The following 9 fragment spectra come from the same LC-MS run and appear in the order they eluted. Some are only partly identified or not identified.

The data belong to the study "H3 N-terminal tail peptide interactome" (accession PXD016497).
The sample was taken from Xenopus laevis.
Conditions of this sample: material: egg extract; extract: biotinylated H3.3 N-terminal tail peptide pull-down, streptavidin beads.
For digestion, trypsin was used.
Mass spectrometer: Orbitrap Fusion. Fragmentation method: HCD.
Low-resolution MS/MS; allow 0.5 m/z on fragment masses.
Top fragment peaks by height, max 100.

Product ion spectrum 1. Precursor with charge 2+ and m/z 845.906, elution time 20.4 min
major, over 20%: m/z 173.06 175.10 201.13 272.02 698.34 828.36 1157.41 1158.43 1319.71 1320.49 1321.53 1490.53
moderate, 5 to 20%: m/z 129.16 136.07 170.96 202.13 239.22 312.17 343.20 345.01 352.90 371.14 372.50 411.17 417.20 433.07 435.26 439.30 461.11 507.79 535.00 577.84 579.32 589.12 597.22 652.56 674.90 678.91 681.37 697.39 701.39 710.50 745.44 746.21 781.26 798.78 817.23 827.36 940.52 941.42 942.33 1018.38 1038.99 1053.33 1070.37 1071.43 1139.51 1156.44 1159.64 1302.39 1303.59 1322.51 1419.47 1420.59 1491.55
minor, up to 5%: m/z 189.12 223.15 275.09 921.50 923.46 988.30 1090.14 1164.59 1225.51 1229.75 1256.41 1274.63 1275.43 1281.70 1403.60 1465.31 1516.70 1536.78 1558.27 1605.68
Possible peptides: {"TVAVYSEQDTGQ(deam)VHR": "95%"}
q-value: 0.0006; Protein's organism: Xenopus laevis
What each peak is: immonium Y 136.07, a(2)+ 173.06, y(1)+ 175.10, b(2)+ 201.13, b(3)+ 272.02, y(2)+ 312.17, a(4)+ 343.20, b(4)+ 371.14, y(3)+ 411.17, y(10)++ or y(5)-H2O+ 579.32, y(5)+ 597.22, y(6)-NH3+ 681.37, y(6)+ 698.34, y(12)-H2O++ 701.39, y(12)++ 710.50, y(8)-H2O+ 923.46, y(8)+ 941.42, y(8)+ iso1 942.33, y(9)-NH3+ 1053.33, y(9)+ 1070.37, y(9)+ iso1 1071.43, y(10)-H2O+ 1139.51, y(10)+ 1157.41, y(10)+ iso1 1158.43, y(11)-H2O+ 1302.39, y(11)-NH3+ 1303.59, y(11)+ 1320.49, y(11)+ iso1 1321.53, y(12)+ 1419.47, y(12)+ iso1 1420.59, y(13)+ 1490.53, y(13)+ iso1 1491.55, b(14)+ 1516.70

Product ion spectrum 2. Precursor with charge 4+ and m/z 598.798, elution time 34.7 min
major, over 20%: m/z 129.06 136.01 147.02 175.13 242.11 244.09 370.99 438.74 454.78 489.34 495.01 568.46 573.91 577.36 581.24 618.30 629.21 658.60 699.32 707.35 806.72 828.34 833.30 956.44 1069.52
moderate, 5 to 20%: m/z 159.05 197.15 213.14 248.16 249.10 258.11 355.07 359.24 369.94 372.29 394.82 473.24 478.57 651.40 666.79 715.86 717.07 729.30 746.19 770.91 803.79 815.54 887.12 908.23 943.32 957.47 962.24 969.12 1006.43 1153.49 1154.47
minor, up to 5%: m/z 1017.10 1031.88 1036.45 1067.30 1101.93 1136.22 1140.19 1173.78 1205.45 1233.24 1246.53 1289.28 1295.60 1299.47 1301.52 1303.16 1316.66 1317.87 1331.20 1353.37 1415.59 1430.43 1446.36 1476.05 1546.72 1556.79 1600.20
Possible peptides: {"QLQHDRDLFYNQSQELQTK as its M+1 isotope": "98%"}
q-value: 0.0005
What each peak is: y(1)-H2O+ 129.06, immonium Y 136.01, y(1)+ 147.02, b(2)+ 242.11, y(2)+ 248.16, y(3)-NH3+ 359.24, b(3)+ 369.94, y(4)+ 489.34, b(9)-H2O++ 568.46, b(9)++ 577.36, y(5)+ 618.30, y(15)+++ 629.21, b(10)++ 658.60, b(11)++ 715.86, y(6)-NH3+ 729.30, y(6)+ 746.19, b(12)-H2O++ 770.91, y(7)+ 833.30, b(8)+ 1006.43, b(9)+ 1153.49, b(9)+ iso1 1154.47, b(10)-NH3+ 1299.47, b(10)+ 1316.66

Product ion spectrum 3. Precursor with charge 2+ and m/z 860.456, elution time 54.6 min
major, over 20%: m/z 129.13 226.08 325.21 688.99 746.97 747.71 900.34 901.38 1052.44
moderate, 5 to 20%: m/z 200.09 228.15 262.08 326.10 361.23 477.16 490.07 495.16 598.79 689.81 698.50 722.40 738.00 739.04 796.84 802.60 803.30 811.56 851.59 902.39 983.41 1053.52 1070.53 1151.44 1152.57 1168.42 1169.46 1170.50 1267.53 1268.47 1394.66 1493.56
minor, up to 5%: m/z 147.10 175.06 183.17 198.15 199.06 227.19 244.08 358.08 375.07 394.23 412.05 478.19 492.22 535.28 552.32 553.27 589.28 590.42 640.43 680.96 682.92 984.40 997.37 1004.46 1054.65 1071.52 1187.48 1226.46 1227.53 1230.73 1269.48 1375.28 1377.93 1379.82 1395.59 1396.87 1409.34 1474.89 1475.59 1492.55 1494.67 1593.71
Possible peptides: {"KVPQVST(ph)PTLVEVSR": "90%", "KVPQVS(ph)TPTLVEVSR": "10%"}
Positional isomers that this scan does not fully resolve.
What each peak is under the best match: y(1)+ 175.06, a(2)+ 200.09, b(2)+ 228.15, y(2)-H2O+ 244.08, y(2)+ 262.08, b(3)+ 325.21, y(3)+ 361.23, y(4)+ 490.07, y(9)-H3PO4++ 492.22, b(5)-NH3+ 535.28, b(5)+ 552.32, y(5)+ 589.28, y(12)++ 698.50, b(7)-H3PO4+ 722.40, y(13)-H2O++ 738.00, y(13)++ 746.97, y(14)-H3PO4++ 747.71, y(14)++ 796.84, prec-H3PO4++ 811.56, y(8)+ 900.34, y(8)+ iso1 901.38, y(9)-H3PO4+ 983.41, y(9)-H3PO4+ iso1 984.40, y(10)-H3PO4+ 1070.53, y(10)-H3PO4+ iso1 1071.52, y(10)-NH3+ 1151.44, y(10)-NH3+ iso1 1152.57, y(10)+ 1168.42, y(11)-H3PO4+ 1169.46, y(11)-H3PO4+ iso1 1170.50, b(11)+ 1230.73, y(11)+ 1267.53, y(13)-H3PO4+ 1394.66, y(13)-NH3+ 1475.59, y(13)+ 1492.55, y(14)-H3PO4+ 1493.56, y(14)-H3PO4+ iso1 1494.67

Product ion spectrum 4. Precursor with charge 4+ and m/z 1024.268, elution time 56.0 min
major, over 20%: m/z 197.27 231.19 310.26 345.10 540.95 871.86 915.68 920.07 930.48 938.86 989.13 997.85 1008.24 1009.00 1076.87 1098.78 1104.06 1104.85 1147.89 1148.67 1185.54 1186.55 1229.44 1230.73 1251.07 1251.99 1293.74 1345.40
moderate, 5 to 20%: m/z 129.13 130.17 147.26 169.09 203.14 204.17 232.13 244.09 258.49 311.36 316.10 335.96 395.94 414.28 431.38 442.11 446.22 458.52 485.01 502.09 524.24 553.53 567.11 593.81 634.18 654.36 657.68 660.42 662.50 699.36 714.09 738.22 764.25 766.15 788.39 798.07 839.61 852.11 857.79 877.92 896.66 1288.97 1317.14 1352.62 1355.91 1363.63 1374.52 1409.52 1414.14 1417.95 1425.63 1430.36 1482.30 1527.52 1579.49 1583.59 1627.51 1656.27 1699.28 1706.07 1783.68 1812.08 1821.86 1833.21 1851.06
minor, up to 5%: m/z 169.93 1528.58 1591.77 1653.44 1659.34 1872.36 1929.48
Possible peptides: {"TENPVLM(ox)GMSSQNGQLRGPLKPSAGPGGGGTQTQQINQLK as its M+1 isotope": "25%", "TENPVLM(ox)GMSSQN(deam)GQLRGPLKPSAGPGGGGTQTQQINQLK": "10%", "TENPVLMGM(ox)SSQNGQLRGPLKPSAGPGGGGTQ(deam)TQQINQLK": "10%", "TENPVLM(ox)GMSSQNGQLRGPLKPSAGPGGGGTQ(deam)TQQINQLK": "10%"}
What each peak is under the best match: y(1)-H2O+ 129.13, y(1)+ 147.26, a(2)+ 203.14, b(2)+ 231.19, b(3)+ 345.10, b(4)+ 442.11, y(4)+ 502.09, b(5)-NH3+ 524.24, b(5)+ 540.95, b(6)+ 654.36, y(26)+++ 877.92, y(19)++ 920.07, b(17)++ 930.48, y(16)+ 1583.59, y(19)-NH3+ 1821.86

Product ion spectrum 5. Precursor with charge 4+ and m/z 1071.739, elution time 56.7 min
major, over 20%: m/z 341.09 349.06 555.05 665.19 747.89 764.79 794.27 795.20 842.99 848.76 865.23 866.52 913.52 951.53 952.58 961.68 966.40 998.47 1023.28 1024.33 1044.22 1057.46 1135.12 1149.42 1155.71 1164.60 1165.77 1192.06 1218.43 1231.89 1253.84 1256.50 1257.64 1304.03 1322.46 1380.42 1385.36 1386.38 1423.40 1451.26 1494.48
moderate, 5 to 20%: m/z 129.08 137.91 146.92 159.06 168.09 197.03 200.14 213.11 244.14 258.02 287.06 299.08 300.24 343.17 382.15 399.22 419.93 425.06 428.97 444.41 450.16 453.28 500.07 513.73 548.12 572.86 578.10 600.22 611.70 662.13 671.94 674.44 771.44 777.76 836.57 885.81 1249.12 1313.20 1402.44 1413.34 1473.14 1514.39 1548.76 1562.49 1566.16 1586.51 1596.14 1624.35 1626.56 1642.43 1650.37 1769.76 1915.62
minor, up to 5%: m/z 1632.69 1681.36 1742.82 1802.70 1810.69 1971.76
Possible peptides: {"AQDTKETNLNTPESRTDPDLTQSVEQETMGTAESSAASDK as its M+1 isotope": "70%", "AQDTKETNLNTPESRTDPDLTQ(deam)SVEQETMGTAESSAASDK": "10%"}
What each peak is under the best match: y(1)-H2O+ 129.08, y(1)+ 146.92, b(2)+ 200.14, a(3)+ 287.06, y(3)+ 349.06, y(6)+ 578.10, y(7)+ 665.19, y(8)+ 794.27, b(23)+++ 848.76, y(9)+ 865.23, b(17)++ 951.53, y(10)+ 966.40, y(11)+ 1023.28, y(11)+ iso1 1024.33, b(19)++ 1057.46, b(21)++ 1164.60, y(24)++ 1249.12, b(25)++ 1386.38, y(15)-H2O+ 1494.48, y(31)-H2O++ 1632.69, b(30)-H2O++ 1650.37, b(16)-NH3+ 1769.76, y(18)-NH3+ 1810.69

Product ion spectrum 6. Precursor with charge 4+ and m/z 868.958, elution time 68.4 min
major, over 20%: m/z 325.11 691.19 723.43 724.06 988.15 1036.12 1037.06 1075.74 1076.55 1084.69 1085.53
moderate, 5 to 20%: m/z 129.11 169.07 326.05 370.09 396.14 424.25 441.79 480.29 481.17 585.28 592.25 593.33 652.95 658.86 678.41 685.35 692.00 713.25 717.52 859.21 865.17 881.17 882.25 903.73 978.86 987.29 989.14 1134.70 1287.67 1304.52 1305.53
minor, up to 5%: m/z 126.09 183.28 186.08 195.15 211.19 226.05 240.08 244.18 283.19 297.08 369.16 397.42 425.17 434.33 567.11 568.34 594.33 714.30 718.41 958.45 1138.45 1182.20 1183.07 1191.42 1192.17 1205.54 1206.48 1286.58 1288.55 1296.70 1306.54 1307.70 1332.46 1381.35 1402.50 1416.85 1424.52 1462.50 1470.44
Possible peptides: {"QSGPQSQPAPLNVPPPAAPVLGTVNDENRRP(ox)PR": "15%", "QSGPQSQPAPLNVPPPAAPVLGTVNDENRRPP(ox)R": "15%"}
Positional isomers that this scan does not fully resolve.
What each peak is under the best match: b(4)+ 370.09, b(5)-NH3+ 481.17, b(6)-H2O+ 567.11, b(13)++ or y(18)-H2O+++ 652.95, y(11)++ or a(7)+ 685.35, b(7)+ 713.25, b(7)+ iso1 714.30, y(20)+++ 724.06, b(9)+ 881.17, b(20)-H2O++ 958.45, y(18)++ 988.15, y(19)++ 1036.12, y(20)++ 1084.69, y(21)++ 1134.70, b(12)+ 1205.54, b(12)+ iso1 1206.48, b(13)-H2O+ 1286.58, b(13)-NH3+ or y(24)-H2O++ 1287.67, y(24)++ 1296.70, b(13)+ 1304.52, b(13)+ iso1 1305.53

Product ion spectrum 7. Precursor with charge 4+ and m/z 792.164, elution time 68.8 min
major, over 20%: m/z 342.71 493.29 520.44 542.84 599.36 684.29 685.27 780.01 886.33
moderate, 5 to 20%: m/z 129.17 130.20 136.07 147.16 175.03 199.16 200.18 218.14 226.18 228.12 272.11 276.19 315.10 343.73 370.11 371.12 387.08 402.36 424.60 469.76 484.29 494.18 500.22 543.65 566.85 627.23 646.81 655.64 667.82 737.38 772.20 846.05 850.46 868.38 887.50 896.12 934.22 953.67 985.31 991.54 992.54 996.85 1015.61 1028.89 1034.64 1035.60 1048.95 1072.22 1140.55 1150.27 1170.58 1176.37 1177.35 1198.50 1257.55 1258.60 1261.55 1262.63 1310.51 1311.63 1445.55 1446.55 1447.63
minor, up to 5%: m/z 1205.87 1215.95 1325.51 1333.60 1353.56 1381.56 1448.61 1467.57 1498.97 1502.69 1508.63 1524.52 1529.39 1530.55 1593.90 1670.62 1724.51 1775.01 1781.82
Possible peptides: {"YQSHREAIVILC(diox)KPEAELNAAIPSANPAK": "85%"}
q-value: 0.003
What each peak is: immonium Y 136.07, y(1)+ 147.16, y(2)+ 218.14, y(3)+ 315.10, y(7)++ 342.71, b(8)++ 493.29, y(5)+ 500.22, b(9)++ 542.84, b(10)++ 599.36, b(11)++ 655.64, y(7)+ 684.29, y(7)+ iso1 685.27, y(9)-H2O+ 850.46, y(9)+ 868.38, b(8)+ or y(19)++ 985.31, b(17)-H2O++ 991.54, b(20)-H2O++ 1140.55, b(11)+ 1310.51, b(24)++ 1333.60, b(12)+ 1445.55, b(12)+ iso1 1446.55

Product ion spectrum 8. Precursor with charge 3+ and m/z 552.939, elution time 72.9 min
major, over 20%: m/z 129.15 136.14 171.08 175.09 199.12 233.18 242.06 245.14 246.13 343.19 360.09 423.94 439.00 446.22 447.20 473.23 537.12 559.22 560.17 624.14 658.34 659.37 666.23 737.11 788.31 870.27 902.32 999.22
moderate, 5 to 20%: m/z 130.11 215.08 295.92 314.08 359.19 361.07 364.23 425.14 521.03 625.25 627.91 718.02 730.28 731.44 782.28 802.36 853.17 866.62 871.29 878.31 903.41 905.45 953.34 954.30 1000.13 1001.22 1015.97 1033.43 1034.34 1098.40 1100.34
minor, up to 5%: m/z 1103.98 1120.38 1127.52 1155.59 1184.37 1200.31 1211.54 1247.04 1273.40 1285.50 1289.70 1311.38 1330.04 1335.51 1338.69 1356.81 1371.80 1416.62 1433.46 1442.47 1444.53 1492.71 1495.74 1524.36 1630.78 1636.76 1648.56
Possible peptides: {"HN(deam)GNISMDEVISIAR": "90%", "HNGN(deam)ISMDEVISIAR": "5%"}
Positional isomers that this scan does not fully resolve.
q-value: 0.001
What each peak is under the best match: y(1)+ 175.09, y(2)+ 246.13, y(3)+ 359.19, b(4)+ 423.94, y(4)+ 446.22, y(4)+ iso1 447.20, b(5)+ 537.12, y(5)+ 559.22, y(5)+ iso1 560.17, b(6)+ 624.14, y(6)+ 658.34, y(6)+ iso1 659.37, b(8)-NH3+ 853.17, b(8)+ 870.27, b(8)+ iso1 871.29, y(8)+ 902.32, y(8)+ iso1 903.41, b(9)+ 999.22, b(9)+ iso1 1000.13, y(9)+ 1033.43, y(9)+ iso1 1034.34, b(10)+ 1098.40, y(10)+ 1120.38, b(11)+ 1211.54

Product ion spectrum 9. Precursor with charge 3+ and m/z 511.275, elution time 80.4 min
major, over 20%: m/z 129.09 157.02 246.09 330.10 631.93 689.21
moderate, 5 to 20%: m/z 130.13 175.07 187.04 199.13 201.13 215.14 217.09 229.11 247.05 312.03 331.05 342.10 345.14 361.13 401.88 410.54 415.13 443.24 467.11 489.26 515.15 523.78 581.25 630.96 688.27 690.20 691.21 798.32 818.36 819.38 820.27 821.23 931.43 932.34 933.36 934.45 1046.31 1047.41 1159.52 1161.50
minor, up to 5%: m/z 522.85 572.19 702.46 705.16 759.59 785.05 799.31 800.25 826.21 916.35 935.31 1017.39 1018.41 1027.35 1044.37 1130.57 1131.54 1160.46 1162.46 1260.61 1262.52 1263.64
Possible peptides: {"GVITDILEW(ox)KDAR": "75%"}
What each peak is: a(2)+ 129.09, b(2)+ 157.02, y(1)+ 175.07, y(2)-NH3+ 229.11, y(2)+ 246.09, y(7)+++ 312.03, y(3)+ 361.13, y(6)++ 410.54, y(7)++ 467.11, y(4)+ 489.26, y(8)++ 523.78, y(9)-H2O++ 572.19, y(9)++ or b(6)-H2O+ 581.25, y(10)++ 631.93, y(11)++ 688.27, y(5)+ 691.21, y(6)+ 820.27, y(6)+ iso1 821.23, y(7)-NH3+ 916.35, y(7)+ 933.36, y(7)+ iso1 934.45, y(9)+ 1161.50, y(9)+ iso1 1162.46, y(10)+ 1262.52, y(10)+ iso1 1263.64